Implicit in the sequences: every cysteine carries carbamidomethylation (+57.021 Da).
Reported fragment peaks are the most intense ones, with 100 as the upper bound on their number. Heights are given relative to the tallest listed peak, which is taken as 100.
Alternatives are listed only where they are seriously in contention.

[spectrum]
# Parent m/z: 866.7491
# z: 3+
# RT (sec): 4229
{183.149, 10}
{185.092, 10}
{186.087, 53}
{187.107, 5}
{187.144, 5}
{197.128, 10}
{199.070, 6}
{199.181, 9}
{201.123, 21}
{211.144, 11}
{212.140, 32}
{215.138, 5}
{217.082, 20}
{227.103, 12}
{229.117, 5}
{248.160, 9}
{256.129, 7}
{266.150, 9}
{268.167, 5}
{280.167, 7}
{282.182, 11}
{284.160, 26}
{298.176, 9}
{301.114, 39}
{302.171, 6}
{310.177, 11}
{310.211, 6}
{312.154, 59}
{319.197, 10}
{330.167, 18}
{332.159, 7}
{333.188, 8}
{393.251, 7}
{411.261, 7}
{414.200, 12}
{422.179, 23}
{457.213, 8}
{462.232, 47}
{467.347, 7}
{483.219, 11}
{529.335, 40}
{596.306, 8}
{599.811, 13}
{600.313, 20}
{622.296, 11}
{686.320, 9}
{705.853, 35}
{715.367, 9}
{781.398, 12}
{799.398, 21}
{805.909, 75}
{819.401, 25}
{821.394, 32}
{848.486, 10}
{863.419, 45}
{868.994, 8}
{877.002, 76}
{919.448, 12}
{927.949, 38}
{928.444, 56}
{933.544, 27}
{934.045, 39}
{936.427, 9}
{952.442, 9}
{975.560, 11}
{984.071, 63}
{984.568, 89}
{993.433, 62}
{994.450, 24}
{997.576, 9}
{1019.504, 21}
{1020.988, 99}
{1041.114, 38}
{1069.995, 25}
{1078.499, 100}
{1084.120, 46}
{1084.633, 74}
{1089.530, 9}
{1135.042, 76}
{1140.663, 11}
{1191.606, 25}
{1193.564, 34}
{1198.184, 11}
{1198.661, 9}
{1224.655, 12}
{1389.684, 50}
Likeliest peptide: DTILDWEDSLPDRDLALAD[-18.0106]EASR (60%); or DTILDWEDSLPDRD[-18.0106]LALADEASR (25%)
Same sequence; the site is what is uncertain.
Protein: NAD-dependent protein deacylase sirtuin-6 (SIRT6, Q8N6T7)
Location: 183-205
Observed mass: 2597.225 Da
Fragment ions under the best match:
y_3	333.188
y_4	462.232
y_11^2	599.811
y_13^2	705.853
y_15^2	805.909
y_16^2	863.419
y_17^2	927.949
y_18^2	1020.988
y_19^2	1078.499
y_20^2	1135.042
b_2	217.082
b_3	330.167
b_16^2	928.444
y_19-NH3^2	1069.995
b_2-H2O	199.070
b_3-H2O	312.154
a_3	302.171
internal SLP-H2O	280.167
internal SLP	298.176

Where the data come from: The biological source of the sample is Homo sapiens. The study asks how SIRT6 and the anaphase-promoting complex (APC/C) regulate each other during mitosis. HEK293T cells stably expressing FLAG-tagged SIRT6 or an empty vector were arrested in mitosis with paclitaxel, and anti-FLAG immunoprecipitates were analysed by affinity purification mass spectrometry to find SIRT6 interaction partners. Enzyme used for proteolysis: trypsin. The mass spectrometer used was Q Exactive HF, with HCD as the fragmentation method.